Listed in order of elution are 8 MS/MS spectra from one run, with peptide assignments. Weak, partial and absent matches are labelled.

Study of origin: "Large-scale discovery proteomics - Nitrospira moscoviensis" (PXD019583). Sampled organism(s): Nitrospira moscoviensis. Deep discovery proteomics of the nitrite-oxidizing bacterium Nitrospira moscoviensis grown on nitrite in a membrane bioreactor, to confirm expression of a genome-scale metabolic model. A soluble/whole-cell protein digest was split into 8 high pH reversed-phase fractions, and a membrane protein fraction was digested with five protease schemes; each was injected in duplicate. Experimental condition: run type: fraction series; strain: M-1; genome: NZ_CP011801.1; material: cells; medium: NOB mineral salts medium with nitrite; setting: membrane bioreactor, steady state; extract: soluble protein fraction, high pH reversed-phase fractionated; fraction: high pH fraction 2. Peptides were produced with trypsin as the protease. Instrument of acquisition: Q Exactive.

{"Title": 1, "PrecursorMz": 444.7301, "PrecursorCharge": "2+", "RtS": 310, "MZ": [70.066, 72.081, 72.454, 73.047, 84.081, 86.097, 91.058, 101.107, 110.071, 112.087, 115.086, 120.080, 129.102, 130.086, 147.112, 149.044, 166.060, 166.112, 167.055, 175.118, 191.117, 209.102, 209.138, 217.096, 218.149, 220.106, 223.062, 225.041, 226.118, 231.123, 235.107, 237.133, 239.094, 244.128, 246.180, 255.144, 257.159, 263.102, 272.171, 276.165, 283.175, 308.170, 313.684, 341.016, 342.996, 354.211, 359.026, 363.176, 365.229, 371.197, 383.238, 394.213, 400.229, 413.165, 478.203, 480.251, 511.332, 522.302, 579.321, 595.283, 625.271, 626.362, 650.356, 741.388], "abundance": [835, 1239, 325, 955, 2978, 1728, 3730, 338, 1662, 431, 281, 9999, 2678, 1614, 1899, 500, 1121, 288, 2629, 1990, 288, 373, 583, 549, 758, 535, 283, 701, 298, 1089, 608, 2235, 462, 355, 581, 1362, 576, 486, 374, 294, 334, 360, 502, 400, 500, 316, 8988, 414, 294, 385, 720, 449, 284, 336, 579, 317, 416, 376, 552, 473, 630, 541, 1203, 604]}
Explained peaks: y1 +K at 147.112; y2 +V at 246.180; y3 +H at 383.238; y4 +K at 511.332; y5 +D at 626.362; y5^2 at 313.684; y6 +D at 741.388; y6^2 at 371.197; b2 +FD at 263.102; y1-18 at 129.102; y1-17 at 130.086; y3-18 at 365.229; b5-18 at 625.271; a2 at 235.107; internal DKHV at 480.251; V immonium at 72.081; K-17 immonium at 84.081; K immonium at 101.107; H immonium at 110.071; F immonium at 120.080
Proposed peptides:
#1 FDDKHVK | probable
Formula: C40H61N11O12 | Species: Nitrospira moscoviensis

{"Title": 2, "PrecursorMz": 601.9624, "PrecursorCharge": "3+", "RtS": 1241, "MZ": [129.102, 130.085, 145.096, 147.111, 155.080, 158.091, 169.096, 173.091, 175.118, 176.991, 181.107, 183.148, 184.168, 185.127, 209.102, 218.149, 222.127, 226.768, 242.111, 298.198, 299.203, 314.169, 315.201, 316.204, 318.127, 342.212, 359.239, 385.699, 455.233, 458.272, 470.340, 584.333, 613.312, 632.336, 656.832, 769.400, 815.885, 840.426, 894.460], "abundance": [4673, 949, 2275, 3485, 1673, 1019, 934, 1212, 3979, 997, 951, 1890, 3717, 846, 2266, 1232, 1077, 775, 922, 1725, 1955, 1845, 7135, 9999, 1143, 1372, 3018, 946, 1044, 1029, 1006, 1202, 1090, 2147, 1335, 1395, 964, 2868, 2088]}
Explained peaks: y1 +R at 175.118; y4 +PVS at 458.272; y6 +SS at 632.336; y7 +H at 769.400; y8 +A at 840.426; y12^2 at 613.312; y13^2 +S at 656.832; b2 +AT at 173.091; y1-17 at 158.091; b2-18 at 155.080; b3-18 at 242.111; a2 at 145.096; internal TSE at 318.127
Proposed peptides:
#1 ATSETSSAQVAHSSPVSR picked at isotope +2 | probable
Formula: C72H120N24O30 | Species: Nitrospira moscoviensis

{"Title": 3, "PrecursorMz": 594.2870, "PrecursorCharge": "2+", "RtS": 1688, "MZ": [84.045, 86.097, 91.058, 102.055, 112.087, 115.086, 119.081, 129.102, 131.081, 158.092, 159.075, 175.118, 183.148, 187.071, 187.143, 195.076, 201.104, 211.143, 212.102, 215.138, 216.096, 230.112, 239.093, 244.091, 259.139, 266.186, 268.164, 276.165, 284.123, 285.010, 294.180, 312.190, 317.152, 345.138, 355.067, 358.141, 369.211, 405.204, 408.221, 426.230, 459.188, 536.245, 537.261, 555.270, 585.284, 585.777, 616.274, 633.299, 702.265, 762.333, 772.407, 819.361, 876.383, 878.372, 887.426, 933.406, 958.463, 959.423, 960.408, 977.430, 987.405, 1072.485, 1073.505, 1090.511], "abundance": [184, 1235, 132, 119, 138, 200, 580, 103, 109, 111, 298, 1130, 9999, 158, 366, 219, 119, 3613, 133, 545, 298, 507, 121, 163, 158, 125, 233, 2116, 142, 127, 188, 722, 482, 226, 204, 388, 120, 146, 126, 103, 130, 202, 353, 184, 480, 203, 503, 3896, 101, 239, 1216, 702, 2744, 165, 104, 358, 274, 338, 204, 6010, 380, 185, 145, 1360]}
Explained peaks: y1 +R at 175.118; y2 +T at 276.165; y3 +E at 405.204; y4 +M at 536.245; y5 +P at 633.299; y5^2 at 317.152; y6 +E at 762.333; y7 +G at 819.361; y8 +G at 876.383; y9 +T at 977.430; y10 +L at 1090.511; b2 +PL at 211.143; b3 +T at 312.190; b4 +G at 369.211; b5 +G at 426.230; b6 +E at 555.270; y1-17 at 158.092; y2-17 at 259.139; y5-17 at 616.274; y9-18 at 959.423; y9-17 at 960.408; b3-18 at 294.180; b5-18 at 408.221; b6-18 at 537.261; a2 at 183.148; parent-18^2 at 585.284; parent-17^2 at 585.777; internal TG-28 at 131.081; internal TG at 159.075; internal GE at 187.071; internal LT-28 at 187.143; internal LT at 215.138; internal TGG at 216.096; internal GGE at 244.091; internal GEP at 284.123; internal TGGE at 345.138; internal EPM at 358.141; internal PMET at 459.188; E-18 immonium at 84.045; L/I immonium at 86.097; E immonium at 102.055; R-17 immonium at 112.087
Proposed peptides:
#1 PLTGGEPMETR | secure
Formula: C49H82N14O18S

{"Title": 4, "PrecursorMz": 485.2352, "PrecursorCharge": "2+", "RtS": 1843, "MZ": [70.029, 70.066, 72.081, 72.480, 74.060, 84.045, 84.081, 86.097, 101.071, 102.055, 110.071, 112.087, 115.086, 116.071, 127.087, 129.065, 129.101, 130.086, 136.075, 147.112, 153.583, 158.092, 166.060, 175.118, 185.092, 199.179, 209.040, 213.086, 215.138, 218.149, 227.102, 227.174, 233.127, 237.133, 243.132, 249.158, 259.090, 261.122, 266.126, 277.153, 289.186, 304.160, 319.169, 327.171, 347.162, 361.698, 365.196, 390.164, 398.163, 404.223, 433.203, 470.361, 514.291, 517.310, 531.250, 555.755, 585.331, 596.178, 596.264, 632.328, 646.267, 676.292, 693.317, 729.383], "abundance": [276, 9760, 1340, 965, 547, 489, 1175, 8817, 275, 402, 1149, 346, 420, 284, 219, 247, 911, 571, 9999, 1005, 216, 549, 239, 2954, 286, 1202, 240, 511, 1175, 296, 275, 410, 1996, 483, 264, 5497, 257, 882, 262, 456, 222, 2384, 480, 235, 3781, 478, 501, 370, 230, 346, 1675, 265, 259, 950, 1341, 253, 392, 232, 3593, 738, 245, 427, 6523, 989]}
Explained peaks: y1 +R at 175.118; y2 +E at 304.160; y3 +E at 433.203; y4 +Y at 596.264; y5 +P at 693.317; y5^2 at 347.162; b2 +LY at 277.153; y1-17 at 158.092; y5-17 at 676.292; a2 at 249.158; internal YP-28 at 233.127; internal EE at 259.090; internal YP at 261.122; internal PYE at 390.164; P immonium at 70.066; E-18 immonium at 84.045; L/I immonium at 86.097; E immonium at 102.055; R-17 immonium at 112.087; Y immonium at 136.075
Proposed peptides:
#1 LYPYEER | secure
Formula: C45H64N10O14

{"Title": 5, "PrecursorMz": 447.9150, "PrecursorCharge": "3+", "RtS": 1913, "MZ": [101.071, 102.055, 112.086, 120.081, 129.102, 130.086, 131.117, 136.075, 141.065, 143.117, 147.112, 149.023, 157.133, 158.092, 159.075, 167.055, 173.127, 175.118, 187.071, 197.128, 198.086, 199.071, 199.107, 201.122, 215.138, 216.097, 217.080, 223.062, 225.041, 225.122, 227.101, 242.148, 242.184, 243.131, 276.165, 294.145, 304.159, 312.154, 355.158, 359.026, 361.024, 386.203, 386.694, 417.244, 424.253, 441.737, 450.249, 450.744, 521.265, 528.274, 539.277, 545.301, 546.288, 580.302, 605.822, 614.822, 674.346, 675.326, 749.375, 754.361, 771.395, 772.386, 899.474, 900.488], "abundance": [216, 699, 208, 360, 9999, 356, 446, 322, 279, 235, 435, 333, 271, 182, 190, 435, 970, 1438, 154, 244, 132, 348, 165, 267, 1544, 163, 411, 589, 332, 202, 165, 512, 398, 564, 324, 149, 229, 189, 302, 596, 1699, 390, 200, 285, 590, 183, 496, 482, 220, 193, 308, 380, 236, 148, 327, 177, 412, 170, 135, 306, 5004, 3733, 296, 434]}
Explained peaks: y1 +R at 175.118; y2 +E at 304.159; y3 +I at 417.244; y4 +Q(+0.98) at 546.288; y5 +E at 675.326; y6 +P at 772.386; y6^2 at 386.694; y7 +K at 900.488; y7^2 at 450.744; y10^2 +QSL at 614.822; b2 +IQ at 242.148; y1-17 at 158.092; y4-18 at 528.274; y6-18 at 754.361; y7-18^2 at 441.737; y10-18^2 at 605.822; b2-17 at 225.122; b3-17 at 312.154; b4-18 at 424.253; Q immonium at 101.071; E immonium at 102.055; R-17 immonium at 112.086
Proposed peptides:
#1 IQSLKPEQ(+0.98)IER | uncertain
#2 IQ(+0.98)SLKPEQIER | outside chance

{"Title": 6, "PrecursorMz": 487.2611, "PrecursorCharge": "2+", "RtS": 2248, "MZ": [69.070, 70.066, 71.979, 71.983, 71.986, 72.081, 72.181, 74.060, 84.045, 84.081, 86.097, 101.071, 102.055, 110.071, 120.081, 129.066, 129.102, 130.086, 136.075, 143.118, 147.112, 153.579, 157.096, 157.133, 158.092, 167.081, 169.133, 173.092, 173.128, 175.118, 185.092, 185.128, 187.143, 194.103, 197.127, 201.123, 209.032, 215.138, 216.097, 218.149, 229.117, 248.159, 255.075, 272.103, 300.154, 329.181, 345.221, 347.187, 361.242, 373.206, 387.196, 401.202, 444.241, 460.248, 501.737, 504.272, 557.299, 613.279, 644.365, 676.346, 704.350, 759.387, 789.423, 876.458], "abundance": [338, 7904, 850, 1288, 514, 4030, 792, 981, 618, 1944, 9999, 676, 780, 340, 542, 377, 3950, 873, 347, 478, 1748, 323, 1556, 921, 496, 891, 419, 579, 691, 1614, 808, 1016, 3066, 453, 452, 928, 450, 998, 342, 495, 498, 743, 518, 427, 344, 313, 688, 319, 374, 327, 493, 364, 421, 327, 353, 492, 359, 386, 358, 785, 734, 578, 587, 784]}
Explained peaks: y1 +K at 147.112; y2 +T at 248.159; y3 +L at 361.242; y6 +AED at 676.346; y7 +L at 789.423; y8 +S at 876.458; b2 +PS at 185.092; b6 at 613.279; y1-18 at 129.102; y1-17 at 130.086; b2-18 at 167.081; a2 at 157.096; internal LA-28 at 157.133; internal SL-28 at 173.128; internal LA at 185.128; internal LT-28 at 187.143; internal LT-18 at 197.127; internal SL at 201.123; internal LT at 215.138; internal DL at 229.117; internal SLAE at 401.202; P immonium at 70.066; T immonium at 74.060; E-18 immonium at 84.045; K-17 immonium at 84.081; L/I immonium at 86.097; E immonium at 102.055
Proposed peptides:
#1 PSLAEDLTK | favoured

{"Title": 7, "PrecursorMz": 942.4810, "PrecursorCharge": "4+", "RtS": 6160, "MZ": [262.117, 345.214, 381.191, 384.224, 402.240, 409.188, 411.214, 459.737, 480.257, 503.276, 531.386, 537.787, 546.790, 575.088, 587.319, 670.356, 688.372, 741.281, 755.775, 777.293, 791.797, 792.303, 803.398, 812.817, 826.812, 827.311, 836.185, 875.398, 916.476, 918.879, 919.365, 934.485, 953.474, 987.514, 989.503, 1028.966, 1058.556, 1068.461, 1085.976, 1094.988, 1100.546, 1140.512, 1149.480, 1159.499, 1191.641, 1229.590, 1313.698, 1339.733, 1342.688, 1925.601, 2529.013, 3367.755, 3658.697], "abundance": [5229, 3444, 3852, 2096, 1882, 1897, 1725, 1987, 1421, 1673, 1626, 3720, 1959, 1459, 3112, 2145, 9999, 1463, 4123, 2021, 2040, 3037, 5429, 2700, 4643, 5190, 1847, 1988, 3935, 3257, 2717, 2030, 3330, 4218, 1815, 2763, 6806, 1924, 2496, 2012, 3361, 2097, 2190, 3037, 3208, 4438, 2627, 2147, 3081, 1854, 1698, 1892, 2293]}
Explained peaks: y3 +TPK at 345.214; y4 +G at 402.240; y10 at 1100.546; y11 +E at 1229.590; y12 +L at 1342.688; b3 +KDH at 381.191; b8^2 at 411.214; b10^2 +LA at 503.276; b11^2 +S at 546.790; b12 +V at 1191.641; y4-18 at 384.224; y32-17 at 3367.755; b11-18^2 at 537.787; b12-18^2 at 587.319
Proposed peptides:
#1 KDHGLQAALASVFPIPDYNNTAVLEFSSYTLGTPK picked at isotope +2 | favoured

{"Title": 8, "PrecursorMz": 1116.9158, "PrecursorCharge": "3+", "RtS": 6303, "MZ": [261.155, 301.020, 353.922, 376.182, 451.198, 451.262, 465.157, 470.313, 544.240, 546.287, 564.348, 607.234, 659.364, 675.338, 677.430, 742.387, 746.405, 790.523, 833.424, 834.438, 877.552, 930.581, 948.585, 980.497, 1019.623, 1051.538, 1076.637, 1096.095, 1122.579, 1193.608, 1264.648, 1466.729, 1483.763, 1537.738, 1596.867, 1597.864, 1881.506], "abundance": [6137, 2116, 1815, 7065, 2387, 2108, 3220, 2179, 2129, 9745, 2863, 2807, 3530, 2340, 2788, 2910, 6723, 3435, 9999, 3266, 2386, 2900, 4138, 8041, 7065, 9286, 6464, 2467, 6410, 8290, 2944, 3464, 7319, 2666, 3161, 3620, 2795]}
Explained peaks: y3 +GGK at 261.155; y4 +D at 376.182; y6 +GL at 546.287; y7 +L at 659.364; y8 +S at 746.405; y9 +S at 833.424; y10 +F at 980.497; y11 +A at 1051.538; y12 +A at 1122.579; y13 +A at 1193.608; y14 +A at 1264.648; y16 +DS at 1466.729; y17 +A at 1537.738; b5 at 564.348; b6 +I at 677.430; b7 +L at 790.523; b8 +S at 877.552; b9 +A at 948.585; b10 +A at 1019.623; b11 +G at 1076.637; b14 +YED at 1483.763; b14^2 at 742.387; b15 +I at 1596.867; b9-18 at 930.581; internal LLHS at 451.262; internal GYED at 465.157; b15+i at 1597.864
Proposed peptides:
#1 LLLHSILSAAGYEDILTADSAAAAFSSLGLDGGK picked at isotope +1 | secure
Formula: C149H239N37O50 | Species: Nitrospira moscoviensis